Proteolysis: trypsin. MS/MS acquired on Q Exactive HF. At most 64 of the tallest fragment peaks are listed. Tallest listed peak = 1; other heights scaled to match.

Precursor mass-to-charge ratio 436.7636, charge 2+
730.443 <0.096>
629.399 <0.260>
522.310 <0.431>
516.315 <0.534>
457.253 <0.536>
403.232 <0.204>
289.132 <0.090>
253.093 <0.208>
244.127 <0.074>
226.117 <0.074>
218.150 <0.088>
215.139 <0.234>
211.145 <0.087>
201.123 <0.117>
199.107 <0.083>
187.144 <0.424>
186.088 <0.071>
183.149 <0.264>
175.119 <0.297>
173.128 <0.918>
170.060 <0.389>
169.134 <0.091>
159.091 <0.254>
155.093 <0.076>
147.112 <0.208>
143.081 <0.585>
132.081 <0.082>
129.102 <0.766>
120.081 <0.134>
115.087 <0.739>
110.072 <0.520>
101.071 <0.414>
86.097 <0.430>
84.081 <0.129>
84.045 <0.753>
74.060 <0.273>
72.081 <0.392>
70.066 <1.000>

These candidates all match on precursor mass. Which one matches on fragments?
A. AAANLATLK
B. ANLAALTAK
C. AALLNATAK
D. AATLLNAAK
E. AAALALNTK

Option D. Totals of matched b and y ions: 3 for A, 3 for B, 4 for C, 8 for D and 3 for E.

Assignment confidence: 99%
Fragment assignments: 129.10 is y1-H2O; 115.09 is a2; 143.08 is b2; 516.32 is y5; 86.10 is L/I immonium; 74.06 is T immonium; 629.40 is y6; 147.11 is y1; 403.23 is y4; 84.08 is K-NH3 immonium; 201.12 is y2-NH3; 730.44 is y7; 218.15 is y2; 226.12 is b3-H2O; 244.13 is b3